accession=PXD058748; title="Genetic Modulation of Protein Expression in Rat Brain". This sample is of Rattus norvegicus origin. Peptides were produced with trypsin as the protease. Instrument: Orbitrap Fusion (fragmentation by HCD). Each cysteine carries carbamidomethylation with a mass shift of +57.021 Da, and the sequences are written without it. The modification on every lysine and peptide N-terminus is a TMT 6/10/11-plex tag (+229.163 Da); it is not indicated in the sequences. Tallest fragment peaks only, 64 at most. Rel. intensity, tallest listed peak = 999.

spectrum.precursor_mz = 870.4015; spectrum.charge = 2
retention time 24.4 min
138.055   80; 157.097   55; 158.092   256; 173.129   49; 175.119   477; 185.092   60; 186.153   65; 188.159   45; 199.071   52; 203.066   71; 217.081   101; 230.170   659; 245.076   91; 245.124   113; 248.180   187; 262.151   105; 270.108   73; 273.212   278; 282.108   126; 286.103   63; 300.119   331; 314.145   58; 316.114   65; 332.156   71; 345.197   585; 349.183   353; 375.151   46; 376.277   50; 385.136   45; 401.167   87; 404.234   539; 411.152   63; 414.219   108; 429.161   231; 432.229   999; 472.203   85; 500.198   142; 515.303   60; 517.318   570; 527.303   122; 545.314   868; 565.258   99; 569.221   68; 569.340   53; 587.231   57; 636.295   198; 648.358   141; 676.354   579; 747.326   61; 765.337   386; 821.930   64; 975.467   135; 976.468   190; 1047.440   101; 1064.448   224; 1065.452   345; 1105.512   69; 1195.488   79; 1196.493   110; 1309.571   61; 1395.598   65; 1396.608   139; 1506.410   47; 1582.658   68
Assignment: DSLMPSDEASESSR (99%)
Theoretical neutral mass: 1738.7882 Da | Mass error: +0.1 ppm | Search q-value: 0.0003 | Protein's organism: Rattus norvegicus
Assigned peaks: 175.119 -> y1 | 262.151 -> y2 | 349.183 -> y3 | 565.258 -> y5 | 636.295 -> y6 | 765.337 -> y7 | 1064.448 -> y10 | 1195.488 -> y11 | 1395.598 -> y13 | 345.197 -> b1 | 432.229 -> b2 | 545.314 -> b3 | 676.354 -> b4 | 975.467 -> b7 | 158.092 -> y1-NH3 | 245.124 -> y2-NH3 | 332.156 -> y3-NH3 | 747.326 -> y7-H2O | 414.219 -> b2-H2O | 527.303 -> b3-H2O | 404.234 -> a2 | 517.318 -> a3 | 648.358 -> a4 | 157.097 -> PS-CO internal | 185.092 -> PS internal | 199.071 -> SE-H2O internal | 203.066 -> SD internal | 217.081 -> SE internal | 245.076 -> DE internal | 282.108 -> PSD-H2O internal | 300.119 -> PSD internal | 316.114 -> DEA internal | 375.151 -> ASES internal | 429.161 -> PSDE internal | 500.198 -> PSDEA internal | 587.231 -> PSDEAS internal | 230.170 -> tag ion | 1196.493 -> y11 isotope